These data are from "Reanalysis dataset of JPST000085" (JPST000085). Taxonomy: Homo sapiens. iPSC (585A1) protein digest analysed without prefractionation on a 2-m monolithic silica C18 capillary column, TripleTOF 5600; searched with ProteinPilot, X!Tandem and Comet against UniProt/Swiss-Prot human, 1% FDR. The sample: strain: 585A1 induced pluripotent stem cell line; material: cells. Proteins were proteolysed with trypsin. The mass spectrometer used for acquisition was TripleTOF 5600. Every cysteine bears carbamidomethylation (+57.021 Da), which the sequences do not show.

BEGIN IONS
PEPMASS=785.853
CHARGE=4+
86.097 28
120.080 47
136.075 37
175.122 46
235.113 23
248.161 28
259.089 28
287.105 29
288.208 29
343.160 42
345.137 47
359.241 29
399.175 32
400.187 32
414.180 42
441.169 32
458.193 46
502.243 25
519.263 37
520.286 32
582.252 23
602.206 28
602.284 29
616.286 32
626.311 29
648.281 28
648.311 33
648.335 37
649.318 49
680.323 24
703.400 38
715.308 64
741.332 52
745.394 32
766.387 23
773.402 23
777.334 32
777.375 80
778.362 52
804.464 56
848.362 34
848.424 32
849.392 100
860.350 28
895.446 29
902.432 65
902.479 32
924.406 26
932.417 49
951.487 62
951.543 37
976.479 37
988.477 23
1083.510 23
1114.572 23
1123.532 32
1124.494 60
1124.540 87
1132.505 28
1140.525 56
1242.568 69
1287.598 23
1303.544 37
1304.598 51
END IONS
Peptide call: LNDDWAYGNDLDARPWDFQAEECALR (probable, 90%)
Formula: C137H194N38O46S
Monoisotopic mass: 3139.3730 Da
Matched intensity: 25%
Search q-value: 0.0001
Protein: Striatin-interacting protein 1 (STRIP1, Q5VSL9)
Organism: Homo sapiens
Fragment assignments:
b6	715.308
y15^2	932.417
imm F	120.080
b4	458.193
y1	175.122
b3	343.160
imm Y	136.075
y4	519.263
y5	648.311
GNDL internal	400.187
b4-NH3	441.169
y9	1123.532
y2	288.208
y3	359.241
imm L/I	86.097
b7-H2O	860.350
y4-NH3	502.243